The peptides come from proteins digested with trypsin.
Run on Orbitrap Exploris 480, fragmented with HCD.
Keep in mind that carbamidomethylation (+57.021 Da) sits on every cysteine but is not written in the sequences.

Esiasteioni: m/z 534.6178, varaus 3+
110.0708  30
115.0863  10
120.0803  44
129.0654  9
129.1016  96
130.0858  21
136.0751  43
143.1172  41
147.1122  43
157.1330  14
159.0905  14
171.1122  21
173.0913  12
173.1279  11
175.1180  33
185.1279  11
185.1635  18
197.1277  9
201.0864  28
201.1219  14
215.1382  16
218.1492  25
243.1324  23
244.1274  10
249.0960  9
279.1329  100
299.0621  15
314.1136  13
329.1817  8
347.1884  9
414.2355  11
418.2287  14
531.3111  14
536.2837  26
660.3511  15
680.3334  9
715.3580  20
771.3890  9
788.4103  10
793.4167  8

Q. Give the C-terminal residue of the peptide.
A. Lysine (K).

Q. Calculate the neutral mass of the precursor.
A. 1600.832 Da, obtained as 3 × (m/z − 1.00728).

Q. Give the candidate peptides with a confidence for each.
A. AVKDGITEQELAEAK, 99%

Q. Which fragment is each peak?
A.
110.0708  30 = unknown
115.0863  10 = unknown
120.0803  44 = unknown
129.0654  9 = unknown
129.1016  96 = y1-H2O+
130.0858  21 = y1-NH3+
136.0751  43 = unknown
143.1172  41 = a2+
147.1122  43 = y1+
157.1330  14 = unknown
159.0905  14 = unknown
171.1122  21 = b2+
173.0913  12 = unknown
173.1279  11 = unknown
175.1180  33 = unknown
185.1279  11 = unknown
185.1635  18 = unknown
197.1277  9 = unknown
201.0864  28 = unknown
201.1219  14 = y2-NH3+
215.1382  16 = unknown
218.1492  25 = y2+
243.1324  23 = unknown
244.1274  10 = unknown
249.0960  9 = unknown
279.1329  100 = unknown
299.0621  15 = unknown
314.1136  13 = unknown
329.1817  8 = y3-H2O+
347.1884  9 = y3+
414.2355  11 = b4+
418.2287  14 = y4+
531.3111  14 = y5+
536.2837  26 = unknown
660.3511  15 = y6+
680.3334  9 = unknown
715.3580  20 = unknown
771.3890  9 = y7-NH3+
788.4103  10 = y7+
793.4167  8 = unknown

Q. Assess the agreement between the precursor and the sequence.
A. m/z (calc) = 534.6175; error = +0.5 ppm.

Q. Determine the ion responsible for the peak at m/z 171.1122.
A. mz=171.1122; ion=b2+; description=the first 2 residues (AV), charge 1+